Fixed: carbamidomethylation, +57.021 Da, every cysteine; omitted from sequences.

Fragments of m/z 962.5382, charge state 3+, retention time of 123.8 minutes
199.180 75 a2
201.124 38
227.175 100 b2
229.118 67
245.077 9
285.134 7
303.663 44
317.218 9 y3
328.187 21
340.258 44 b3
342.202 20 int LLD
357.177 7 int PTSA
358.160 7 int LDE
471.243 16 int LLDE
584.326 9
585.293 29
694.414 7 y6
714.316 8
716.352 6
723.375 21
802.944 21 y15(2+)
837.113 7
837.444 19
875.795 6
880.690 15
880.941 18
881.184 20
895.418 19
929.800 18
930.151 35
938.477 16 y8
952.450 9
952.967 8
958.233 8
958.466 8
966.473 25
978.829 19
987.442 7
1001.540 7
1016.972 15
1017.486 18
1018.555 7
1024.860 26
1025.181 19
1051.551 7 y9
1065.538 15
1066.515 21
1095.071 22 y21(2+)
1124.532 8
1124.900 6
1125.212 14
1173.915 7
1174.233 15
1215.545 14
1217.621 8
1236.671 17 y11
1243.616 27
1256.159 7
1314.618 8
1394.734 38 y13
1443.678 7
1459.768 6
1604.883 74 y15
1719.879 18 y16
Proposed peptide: IILLDEPTSALDPISAGKIEDTLYGLK
Estimated confidence: 90%
Elemental formula: C131H217N29O43; Mass error: +8.4 ppm; Intensity explained: 40%; Bonds covered: 11 of 26; From protein: Phosphate import ATP-binding protein PstB 1 (pstB1, Q8DU24); Position in protein: 169-195; Taxon: Streptococcus mutans; Measured neutral mass: 2884.593 Da; Order taken from the database: L4-E6, P7-L11, P13-I14, S15-A16, G17-K18, E20-D21, T22-Y24, G25-K27

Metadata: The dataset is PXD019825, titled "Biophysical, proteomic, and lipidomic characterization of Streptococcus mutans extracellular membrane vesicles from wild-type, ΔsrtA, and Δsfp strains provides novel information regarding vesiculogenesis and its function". Sample species: Streptococcus mutans serotype C. Sample details: material: cytoplasmic membrane; medium: Terleckyj defined medium; genotype: wild type. The enzyme used for digestion was trypsin. Acquired on Q Exactive HF.